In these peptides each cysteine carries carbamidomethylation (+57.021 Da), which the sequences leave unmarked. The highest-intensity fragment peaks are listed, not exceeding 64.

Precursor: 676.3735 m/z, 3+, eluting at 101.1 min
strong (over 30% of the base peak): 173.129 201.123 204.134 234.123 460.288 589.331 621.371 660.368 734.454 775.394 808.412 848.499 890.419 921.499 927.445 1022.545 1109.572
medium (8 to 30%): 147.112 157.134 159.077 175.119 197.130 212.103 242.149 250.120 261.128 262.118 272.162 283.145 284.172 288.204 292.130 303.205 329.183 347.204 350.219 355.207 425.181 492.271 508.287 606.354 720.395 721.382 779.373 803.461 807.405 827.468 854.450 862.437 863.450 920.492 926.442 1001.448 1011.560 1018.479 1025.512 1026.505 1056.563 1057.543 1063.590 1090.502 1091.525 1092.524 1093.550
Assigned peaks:
- 147.112: y1
- 204.134: y2
- 303.205: y3
- 827.468: y7
- 1093.550: y9
- 1063.590: b10
- 803.461: b8-H2O
- 854.450: b15-NH3²⁺
Proposed peptide: LRAPPNATLEHFYLTVGK (very likely)
Modifications: none
Chemical formula: C94H147N25O25
Matched intensity: 9%
Cleavages seen: 6 of 17
From protein: Ceramide synthase 2 (Cers2, Q3T1K1)
Organism: Rattus norvegicus
Observed mass: 2026.099 Da
Stretches of unproven order: L1-L9, F12-T15
Further peaks fit a co-eluting peptide: SAIVHLINYQDDAELATR [z=3] - b2 159.077, y1 175.119, b3 272.162, y3 347.204, y4 460.288, b5 508.287, y5 589.331, b6 621.371, y6 660.368, b7 734.454, y7 775.394, b8 848.499, y8 890.419, b9 1011.560, y9 1018.479

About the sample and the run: Sample source (organism): Rattus norvegicus. Recorded for this sample: strain: Sprague-Dawley; material: liver; treatment: none (standard diet alone); dose: 0 mg/kg body weight; medium: standard diet; time: 12 weeks. Proteins were digested with trypsin. Acquired on Q Exactive with HCD.